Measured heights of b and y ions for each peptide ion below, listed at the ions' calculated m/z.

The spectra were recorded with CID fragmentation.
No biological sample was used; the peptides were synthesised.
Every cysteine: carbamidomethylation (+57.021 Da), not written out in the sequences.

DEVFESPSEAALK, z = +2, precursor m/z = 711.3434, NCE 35
245.077 238 b(2)+
260.197 31 y(2)+
331.234 33 y(3)+
344.145 336 b(3)+
358.203 7 y(7)++
402.271 36 y(4)+
466.240 4 y(9)++
491.214 179 b(4)+
531.314 17 y(5)+
539.774 38 y(10)++
589.309 207 y(11)++
618.346 20 y(6)+
620.256 383 b(5)+
653.830 23 y(12)++
715.398 13 y(7)+
802.430 999 y(8)+
804.341 33 b(7)+
891.373 7 b(8)+
931.473 598 y(9)+
1020.416 23 b(9)+
1078.542 791 y(10)+
1091.453 29 b(10)+
1162.490 42 b(11)+
1177.610 80 y(11)+
1275.574 67 b(12)+

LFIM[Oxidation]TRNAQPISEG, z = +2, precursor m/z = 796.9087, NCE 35
261.160 5 b(2)+
292.114 42 y(3)+
374.244 5 b(3)+
405.198 5 y(4)+
486.249 2 y(9)++
502.251 595 y(5)+
521.279 15 b(4)+
546.287 21 b(9)++
594.813 67 b(10)++
610.290 3 y(11)++
622.327 5 b(5)+
630.309 56 y(6)+
651.355 256 b(11)++
666.832 24 y(12)++
694.871 133 b(12)++
701.346 8 y(7)+
740.367 9 y(13)++
759.393 150 b(13)++
778.428 68 b(6)+
815.389 10 y(8)+
892.471 19 b(7)+
963.508 94 b(8)+
971.490 15 y(9)+
1072.538 24 y(10)+
1091.567 999 b(9)+
1188.619 3 b(10)+
1219.574 15 y(11)+
1301.703 85 b(11)+
1332.658 5 y(12)+
1388.735 7 b(12)+

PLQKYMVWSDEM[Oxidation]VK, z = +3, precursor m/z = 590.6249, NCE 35
197.112 5 y(3)++
211.144 119 b(2)+
234.152 2 b(4)++
246.181 26 y(2)+
315.684 14 b(5)++
319.147 13 y(5)++
339.203 113 b(3)+
362.663 42 y(6)++
381.204 57 b(6)++
393.217 261 y(3)+
430.739 287 b(7)++
455.702 504 y(7)++
467.298 70 b(4)+
505.237 59 y(8)++
522.259 201 y(4)+
523.778 371 b(8)++
567.294 200 b(9)++
570.757 33 y(9)++
624.808 62 b(10)++
630.361 36 b(5)+
637.286 325 y(5)+
652.289 13 y(10)++
689.329 10 b(11)++
716.336 155 y(11)++
724.318 999 y(6)+
761.401 141 b(6)+
762.847 123 b(12)++
780.365 810 y(12)++
812.381 131 b(13)++
836.907 316 y(13)++
860.470 523 b(7)+
910.398 684 y(7)+
1009.466 74 y(8)+
1046.549 52 b(8)+
1133.581 7 b(9)+
1140.506 8 y(9)+
1303.570 11 y(10)+
1431.665 3 y(11)+

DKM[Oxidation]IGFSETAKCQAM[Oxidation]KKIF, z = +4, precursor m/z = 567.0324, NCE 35
166.086 118 y(1)+
179.125 14 y(4)+++
196.086 8 b(3)++
228.137 19 y(5)+++
244.129 215 b(2)+
268.184 19 y(4)++
279.170 71 y(2)+
281.139 23 b(5)++
294.502 47 y(7)+++
341.701 69 y(5)++
354.673 43 b(6)++
377.220 46 y(6)++
390.544 46 y(9)+++
391.165 131 b(3)+
398.189 82 b(7)++
407.265 82 y(3)+
414.223 70 y(10)+++
441.249 73 y(7)++
462.213 103 b(12)+++
462.710 103 b(8)++
504.249 401 b(4)+
521.265 304 y(8)++
528.578 185 b(14)+++
535.360 703 y(4)+
548.753 52 b(10)++
561.270 7 b(5)+
568.953 10 y(14)+++
577.590 25 b(15)+++
585.312 252 y(9)++
587.960 447 y(15)+++
612.800 76 b(11)++
620.831 573 y(10)++
625.655 778 y(16)+++
662.986 659 b(17)+++
671.354 999 y(11)++
682.396 154 y(5)+
692.815 108 b(12)++
700.681 595 b(18)+++
708.339 278 b(6)+
717.365 67 y(18)+++
735.876 528 y(12)++
753.433 80 y(6)+
756.845 103 b(13)++
779.392 685 y(13)++
792.363 69 b(14)++
795.371 76 b(7)+
852.926 169 y(14)++
865.881 28 b(15)++
881.437 546 y(15)++
881.491 546 y(7)+
924.413 84 b(8)+
937.979 30 y(16)++
993.976 12 b(17)++
1011.496 3 y(17)++
1025.461 13 b(9)+
1041.522 18 y(8)+
1050.518 3 b(18)++
1075.544 2 y(18)++
1096.498 10 b(10)+
1169.617 3 y(9)+
1224.593 2 b(11)+
1240.654 1 y(10)+
1341.702 1 y(11)+
1384.624 1 b(12)+

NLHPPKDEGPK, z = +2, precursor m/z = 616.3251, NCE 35
228.134 10 b(2)+
244.166 5 y(2)+
273.132 4 y(5)++
301.187 68 y(3)+
337.179 4 y(6)++
344.200 1 b(6)++
365.193 284 b(3)+
385.706 3 y(7)++
401.714 2 b(7)++
430.230 204 y(4)+
434.232 110 y(8)++
462.246 10 b(4)+
466.235 2 b(8)++
502.762 449 y(9)++
545.257 16 y(5)+
559.299 12 b(5)+
559.304 12 y(10)++
673.352 12 y(6)+
687.394 13 b(6)+
770.404 59 y(7)+
802.421 157 b(7)+
867.457 999 y(8)+
931.463 59 b(8)+
988.485 6 b(9)+
1004.516 33 y(9)+
1085.537 2 b(10)+

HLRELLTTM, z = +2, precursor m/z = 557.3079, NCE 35
251.106 306 y(2)+
251.150 306 b(2)+
268.651 12 b(4)++
325.193 39 b(5)++
352.154 72 y(3)+
381.735 206 b(6)++
407.251 31 b(3)+
432.236 504 y(7)++
432.259 504 b(7)++
465.238 319 y(4)+
482.782 999 b(8)++
488.778 18 y(8)++
536.294 81 b(4)+
578.322 26 y(5)+
649.378 184 b(5)+
707.364 13 y(6)+
762.462 515 b(6)+
863.466 498 y(7)+
863.510 498 b(7)+
964.557 93 b(8)+
976.550 95 y(8)+